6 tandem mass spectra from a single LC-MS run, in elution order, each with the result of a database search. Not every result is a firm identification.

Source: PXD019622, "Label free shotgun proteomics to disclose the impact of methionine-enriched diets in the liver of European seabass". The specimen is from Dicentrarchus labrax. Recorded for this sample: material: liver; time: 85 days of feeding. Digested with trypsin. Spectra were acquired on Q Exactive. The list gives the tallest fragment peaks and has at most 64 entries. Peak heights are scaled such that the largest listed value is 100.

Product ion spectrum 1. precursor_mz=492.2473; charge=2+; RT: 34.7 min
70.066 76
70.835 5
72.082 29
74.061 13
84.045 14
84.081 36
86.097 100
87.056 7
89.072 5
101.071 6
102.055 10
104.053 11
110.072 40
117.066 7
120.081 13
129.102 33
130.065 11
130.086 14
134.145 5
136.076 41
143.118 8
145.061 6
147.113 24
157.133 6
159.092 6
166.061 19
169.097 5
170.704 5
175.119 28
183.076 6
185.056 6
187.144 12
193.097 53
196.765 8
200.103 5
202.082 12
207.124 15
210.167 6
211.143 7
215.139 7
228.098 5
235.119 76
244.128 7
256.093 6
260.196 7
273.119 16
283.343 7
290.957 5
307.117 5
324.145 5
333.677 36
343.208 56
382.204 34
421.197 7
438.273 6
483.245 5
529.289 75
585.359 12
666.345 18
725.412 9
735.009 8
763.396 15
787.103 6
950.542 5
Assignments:
mz,ion
175.119,y1
343.208,y3
529.289,y4
666.345,y5
333.677,y5^2
763.396,y6
382.204,y6^2
193.097,a2
483.245,p-18^2
169.097,int(PA)
207.124,int(PH-28)
235.119,int(PH)
324.145,int(HW)
421.197,int(PHW)
70.066,immonium P
110.072,immonium H
136.076,immonium Y
159.092,immonium W
Suggested sequence: GYPHWPAR
Posterior probability: 80%

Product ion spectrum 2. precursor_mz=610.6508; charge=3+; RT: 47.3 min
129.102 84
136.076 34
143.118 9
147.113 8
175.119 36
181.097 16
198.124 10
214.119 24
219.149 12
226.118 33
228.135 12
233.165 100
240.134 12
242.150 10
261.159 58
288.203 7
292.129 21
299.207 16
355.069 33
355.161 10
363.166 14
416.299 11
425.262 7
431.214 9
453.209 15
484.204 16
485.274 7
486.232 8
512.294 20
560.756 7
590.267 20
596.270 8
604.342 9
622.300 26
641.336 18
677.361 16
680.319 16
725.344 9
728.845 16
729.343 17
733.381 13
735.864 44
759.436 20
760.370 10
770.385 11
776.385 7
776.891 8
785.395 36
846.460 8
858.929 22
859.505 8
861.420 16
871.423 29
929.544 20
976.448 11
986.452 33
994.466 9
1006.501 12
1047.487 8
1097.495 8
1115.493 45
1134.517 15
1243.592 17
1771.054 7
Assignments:
mz,ion
175.119,y1
288.203,y2
425.262,y3
512.294,y4
641.336,y5
770.385,y6
871.423,y7
986.452,y8
1115.493,y9
1243.592,y10
622.300,y10^2
735.864,y13^2
785.395,y14^2
858.929,y15^2
261.159,b2
1097.495,y9-18
776.385,y14-18^2
233.165,a2
214.119,int(VGG)
228.135,int(GGI)
299.207,int(GIK)
776.891,y14-18^2 isotope
Suggested sequence: IFVGGIKEDTEESHLR
Posterior probability: 99%
Apparently also in the isolation window: YQAVLDDLRK (2+, m/z 610.84): y1 147.113, b2 292.129, b3 363.166, y3 416.299, y6 759.436, y8 929.544

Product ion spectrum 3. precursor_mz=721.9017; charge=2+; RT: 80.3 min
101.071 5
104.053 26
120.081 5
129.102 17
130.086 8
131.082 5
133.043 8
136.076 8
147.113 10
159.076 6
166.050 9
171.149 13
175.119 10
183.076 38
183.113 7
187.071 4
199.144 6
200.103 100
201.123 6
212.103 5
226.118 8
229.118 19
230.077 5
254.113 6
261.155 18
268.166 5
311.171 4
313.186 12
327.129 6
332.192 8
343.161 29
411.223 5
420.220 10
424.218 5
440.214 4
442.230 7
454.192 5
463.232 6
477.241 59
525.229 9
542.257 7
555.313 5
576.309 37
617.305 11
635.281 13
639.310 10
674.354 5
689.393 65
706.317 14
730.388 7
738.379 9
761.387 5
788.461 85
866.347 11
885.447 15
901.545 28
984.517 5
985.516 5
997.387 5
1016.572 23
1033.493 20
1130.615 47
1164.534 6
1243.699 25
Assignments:
mz,ion
175.119,y1
420.220,y4
477.241,y5
576.309,y6
689.393,y7
788.461,y8
901.545,y9
1016.572,y10
1130.615,y11
1243.699,y12
200.103,b2
313.186,b3
542.257,b5
183.076,b2-17
525.229,b5-17
201.123,int(DI-28)
229.118,int(DI)
230.077,int(ND)
343.161,int(IND)
442.230,int(NDIV)
101.071,immonium Q
Suggested sequence: AQINDIVLVGGSTR
Posterior probability: 99%

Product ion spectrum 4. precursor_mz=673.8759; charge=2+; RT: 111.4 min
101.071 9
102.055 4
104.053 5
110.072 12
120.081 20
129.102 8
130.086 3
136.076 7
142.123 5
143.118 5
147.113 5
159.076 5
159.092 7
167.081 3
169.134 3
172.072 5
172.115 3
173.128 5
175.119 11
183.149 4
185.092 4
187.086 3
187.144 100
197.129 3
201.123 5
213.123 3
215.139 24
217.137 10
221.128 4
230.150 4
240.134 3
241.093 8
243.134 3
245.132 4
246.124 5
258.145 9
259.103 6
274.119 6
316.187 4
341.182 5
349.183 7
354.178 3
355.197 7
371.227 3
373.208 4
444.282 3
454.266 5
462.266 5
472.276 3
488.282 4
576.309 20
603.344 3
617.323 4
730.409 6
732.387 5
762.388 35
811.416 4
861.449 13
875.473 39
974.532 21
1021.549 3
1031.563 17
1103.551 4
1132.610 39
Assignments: none made
Suggested sequence: unknown

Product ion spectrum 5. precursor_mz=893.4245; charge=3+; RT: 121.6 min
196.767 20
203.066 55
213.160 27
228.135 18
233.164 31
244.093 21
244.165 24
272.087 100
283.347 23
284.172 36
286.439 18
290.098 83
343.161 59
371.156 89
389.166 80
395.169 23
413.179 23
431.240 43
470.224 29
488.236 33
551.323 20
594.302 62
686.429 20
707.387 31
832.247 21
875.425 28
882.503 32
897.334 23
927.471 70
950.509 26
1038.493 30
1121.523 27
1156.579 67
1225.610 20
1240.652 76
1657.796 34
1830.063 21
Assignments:
mz,ion
284.172,y2
431.240,y3
594.302,y4
707.387,y5
927.471,y7
1156.579,y9
1657.796,y14
203.066,b2
290.098,b3
389.166,b4
488.236,b5
272.087,b3-18
371.156,b4-18
470.224,b5-18
213.160,int(VI)
244.093,int(GEG)
Suggested sequence: SDSVVIFSGEGSDELTQGYIYFHK
Posterior probability: 90%

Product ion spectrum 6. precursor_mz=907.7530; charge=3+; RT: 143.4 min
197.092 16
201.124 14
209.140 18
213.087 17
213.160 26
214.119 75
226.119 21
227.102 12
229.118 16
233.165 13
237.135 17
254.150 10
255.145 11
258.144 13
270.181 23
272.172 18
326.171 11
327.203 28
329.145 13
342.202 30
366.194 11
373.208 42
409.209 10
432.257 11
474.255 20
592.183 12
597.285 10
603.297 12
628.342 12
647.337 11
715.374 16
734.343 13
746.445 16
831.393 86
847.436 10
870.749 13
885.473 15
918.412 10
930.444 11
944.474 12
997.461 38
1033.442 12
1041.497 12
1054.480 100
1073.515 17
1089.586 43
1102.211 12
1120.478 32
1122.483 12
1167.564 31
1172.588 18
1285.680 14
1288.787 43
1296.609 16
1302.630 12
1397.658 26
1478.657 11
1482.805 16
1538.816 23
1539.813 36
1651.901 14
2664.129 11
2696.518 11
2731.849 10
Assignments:
mz,ion
373.208,y3
474.255,y4
603.297,y5
918.412,y7
1033.442,y8
1120.478,y9
1478.657,y12
214.119,b2
327.203,b3
258.144,y2-18
229.118,y4-17^2
197.092,b2-17
Suggested sequence: VNLFTDFDKYMNISDEWETPEK
Posterior probability: 90%